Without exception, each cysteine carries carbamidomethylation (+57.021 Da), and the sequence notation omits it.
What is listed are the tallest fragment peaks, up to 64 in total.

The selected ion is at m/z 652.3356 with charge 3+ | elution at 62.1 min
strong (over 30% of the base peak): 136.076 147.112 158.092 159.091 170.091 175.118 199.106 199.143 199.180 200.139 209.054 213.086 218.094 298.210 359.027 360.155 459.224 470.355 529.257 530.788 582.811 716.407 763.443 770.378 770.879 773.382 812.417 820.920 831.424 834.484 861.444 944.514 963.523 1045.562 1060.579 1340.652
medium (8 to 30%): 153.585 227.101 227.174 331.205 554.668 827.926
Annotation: 158.09 = y1-NH3 | 175.12 = y1 | 331.21 = y3 | 360.16 = int PDF | 459.22 = int PDFV | 582.81 = y12-H2O^2 | 716.41 = y8 | 773.38 = b7 | 820.92 = y16^2 | 831.42 = y9 | 944.51 = y10 | 1045.56 = y11
Call: DAKPDFVHTLN[+0.9840]GSGLAVGR
Match confidence: 90%
Modified residues: deamidation on N11 | Molecular formula: C85H135N25O28 | Precursor mass error: -3.0 ppm | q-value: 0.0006 | Species: Nitrospira moscoviensis | Precursor neutral mass: 1953.985 Da | Residues whose order the peaks leave open: D1-K3, P4-V7, G12-A16, V17-G18

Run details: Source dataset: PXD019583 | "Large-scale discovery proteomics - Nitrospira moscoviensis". Sample origin: Nitrospira moscoviensis. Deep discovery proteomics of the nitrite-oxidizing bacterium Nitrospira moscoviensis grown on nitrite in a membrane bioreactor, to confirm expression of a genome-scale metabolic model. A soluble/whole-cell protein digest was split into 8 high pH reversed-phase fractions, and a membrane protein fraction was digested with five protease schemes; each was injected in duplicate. Sample details: run type: fraction series; strain: M-1; genome: NZ_CP011801.1; material: cells; medium: NOB mineral salts medium with nitrite; setting: membrane bioreactor, steady state; extract: soluble protein fraction, high pH reversed-phase fractionated; fraction: high pH fraction 5. The peptides come from proteins digested with trypsin. MS instrument: Q Exactive.